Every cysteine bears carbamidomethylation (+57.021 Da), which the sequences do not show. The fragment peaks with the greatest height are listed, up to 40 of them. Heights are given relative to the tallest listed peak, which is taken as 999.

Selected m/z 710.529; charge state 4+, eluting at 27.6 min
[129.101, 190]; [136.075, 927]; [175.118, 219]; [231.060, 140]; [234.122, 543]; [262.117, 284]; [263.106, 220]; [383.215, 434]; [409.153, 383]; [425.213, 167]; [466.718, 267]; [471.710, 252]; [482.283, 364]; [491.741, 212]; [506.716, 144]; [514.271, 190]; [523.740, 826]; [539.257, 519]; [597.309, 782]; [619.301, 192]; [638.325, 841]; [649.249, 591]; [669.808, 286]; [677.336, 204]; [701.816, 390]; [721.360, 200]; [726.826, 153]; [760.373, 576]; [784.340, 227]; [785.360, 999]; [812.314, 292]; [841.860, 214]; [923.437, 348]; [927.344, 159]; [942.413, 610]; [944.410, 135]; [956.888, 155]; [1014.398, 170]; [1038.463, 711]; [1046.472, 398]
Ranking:
  M[+15.9949]KDEEYDDDDDNSNVDYYN[+0.9840]VAHR: 99%
PTMs: oxidation on M1 and deamidation on N19
Bond coverage: 14 of 22
Measured neutral mass: 2838.087 Da
Fragment ions: 136.075 = Imm-Y, 175.118 = y_1, 231.060 = internal DD, 383.215 = y_3, 482.283 = y_4, 597.309 = y_5, 649.249 = b_5, 669.808 = y_11++, 726.826 = y_12++, 760.373 = y_6, 784.340 = y_13++, 812.314 = b_6, 841.860 = y_14++, 923.437 = y_7, 927.344 = b_7, 956.888 = y_16++, 1014.398 = y_17++, 1038.463 = y_8

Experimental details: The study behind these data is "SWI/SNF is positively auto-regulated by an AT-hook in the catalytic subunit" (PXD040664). Biological source: Saccharomyces cerevisiae. Sample conditions: material: purified SWI/SNF complex bound to nucleosomes; treatment: BS3 crosslinking; dose: 115 uM BS3; time: 2 h crosslinking. The digest was prepared with trypsin. Fragmentation by HCD; spectra measured on LTQ Orbitrap Elite.